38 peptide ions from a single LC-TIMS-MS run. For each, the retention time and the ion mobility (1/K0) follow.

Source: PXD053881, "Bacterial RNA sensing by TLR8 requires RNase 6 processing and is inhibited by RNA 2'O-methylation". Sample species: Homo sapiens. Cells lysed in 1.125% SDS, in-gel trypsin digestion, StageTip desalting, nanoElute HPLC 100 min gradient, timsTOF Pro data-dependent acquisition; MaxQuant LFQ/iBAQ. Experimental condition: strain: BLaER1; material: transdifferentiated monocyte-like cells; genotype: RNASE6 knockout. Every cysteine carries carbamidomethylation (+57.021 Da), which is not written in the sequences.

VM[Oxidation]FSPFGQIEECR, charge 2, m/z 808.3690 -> 1/K0 1.026, RT 67.1 min
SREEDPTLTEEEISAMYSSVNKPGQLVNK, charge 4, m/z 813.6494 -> 1/K0 0.992, RT 73.3 min
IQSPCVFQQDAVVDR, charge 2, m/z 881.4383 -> 1/K0 1.066, RT 62.1 min
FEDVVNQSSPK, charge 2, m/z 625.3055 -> 1/K0 0.915, RT 22.2 min
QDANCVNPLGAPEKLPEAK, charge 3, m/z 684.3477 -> 1/K0 0.916, RT 45.4 min
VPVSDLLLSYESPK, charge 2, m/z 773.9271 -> 1/K0 1.050, RT 74.3 min
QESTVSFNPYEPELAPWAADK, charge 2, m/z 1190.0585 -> 1/K0 1.260, RT 79.9 min
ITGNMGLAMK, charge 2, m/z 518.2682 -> 1/K0 0.828, RT 32.3 min
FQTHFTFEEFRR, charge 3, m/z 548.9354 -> 1/K0 0.817, RT 52.3 min
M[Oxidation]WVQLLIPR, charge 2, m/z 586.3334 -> 1/K0 0.896, RT 76.7 min
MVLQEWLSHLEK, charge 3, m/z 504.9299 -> 1/K0 0.803, RT 80.6 min
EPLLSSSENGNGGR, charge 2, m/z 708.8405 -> 1/K0 0.959, RT 17.4 min
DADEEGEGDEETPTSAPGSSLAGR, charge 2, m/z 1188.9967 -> 1/K0 1.226, RT 34.5 min
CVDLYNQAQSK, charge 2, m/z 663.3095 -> 1/K0 0.946, RT 21.5 min
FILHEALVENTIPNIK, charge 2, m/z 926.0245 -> 1/K0 1.174, RT 71.4 min
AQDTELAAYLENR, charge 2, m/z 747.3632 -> 1/K0 0.984, RT 59.9 min
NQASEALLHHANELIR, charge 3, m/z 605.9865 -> 1/K0 0.875, RT 50.2 min
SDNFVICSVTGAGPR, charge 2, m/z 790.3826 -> 1/K0 1.002, RT 58.1 min
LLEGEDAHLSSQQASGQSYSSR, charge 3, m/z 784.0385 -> 1/K0 0.912, RT 31.3 min
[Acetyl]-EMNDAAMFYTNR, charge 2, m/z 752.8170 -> 1/K0 0.997, RT 67.3 min
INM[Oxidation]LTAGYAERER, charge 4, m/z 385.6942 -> 1/K0 0.741, RT 43.8 min
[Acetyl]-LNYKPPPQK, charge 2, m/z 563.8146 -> 1/K0 0.927, RT 17.8 min
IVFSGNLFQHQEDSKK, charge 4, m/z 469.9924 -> 1/K0 0.740, RT 43.6 min
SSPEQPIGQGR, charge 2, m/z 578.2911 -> 1/K0 0.856, RT 9.4 min
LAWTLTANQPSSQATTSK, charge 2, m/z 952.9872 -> 1/K0 1.144, RT 52.5 min
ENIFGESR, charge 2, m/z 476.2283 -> 1/K0 0.816, RT 24.6 min
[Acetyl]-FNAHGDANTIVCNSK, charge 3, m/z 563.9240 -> 1/K0 0.837, RT 33.9 min
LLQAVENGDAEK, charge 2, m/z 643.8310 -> 1/K0 0.955, RT 21.9 min
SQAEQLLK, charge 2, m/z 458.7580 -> 1/K0 0.796, RT 17.4 min
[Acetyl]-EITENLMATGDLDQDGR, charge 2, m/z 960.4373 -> 1/K0 1.141, RT 70.5 min
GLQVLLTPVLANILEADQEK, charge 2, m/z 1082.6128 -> 1/K0 1.208, RT 94.3 min
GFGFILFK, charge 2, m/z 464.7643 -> 1/K0 0.804, RT 82.4 min
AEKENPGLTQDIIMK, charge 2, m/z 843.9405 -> 1/K0 1.075, RT 39.9 min
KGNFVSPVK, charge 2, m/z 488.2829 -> 1/K0 0.802, RT 10.7 min
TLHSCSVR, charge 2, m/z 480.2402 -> 1/K0 0.806, RT 3.0 min
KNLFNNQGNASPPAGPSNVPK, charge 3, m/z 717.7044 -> 1/K0 0.884, RT 33.3 min
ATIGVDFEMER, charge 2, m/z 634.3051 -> 1/K0 0.932, RT 58.4 min
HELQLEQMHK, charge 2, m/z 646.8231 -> 1/K0 0.937, RT 12.7 min